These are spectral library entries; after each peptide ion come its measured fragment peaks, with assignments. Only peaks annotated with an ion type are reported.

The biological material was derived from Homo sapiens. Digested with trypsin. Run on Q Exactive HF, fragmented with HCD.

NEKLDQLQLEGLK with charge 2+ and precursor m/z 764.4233
- 129.103 <100> [y1-H2O]
- 130.087 <16> [y1-NH3]
- 147.113 <39> [y1]
- 216.098 <16> [a2]
- 244.093 <23> [b2]
- 260.197 <28> [y2]
- 317.219 <21> [y3]
- 446.262 <16> [y4]
- 485.276 <17> [b4]
- 559.349 <14> [y5]
- 642.881 <23> [y11^2]
- 687.407 <12> [y6]
- 800.489 <15> [y7]
- 928.555 <14> [y8]
- 1043.576 <46> [y9]
- 1156.660 <41> [y10]
Confidence: 99%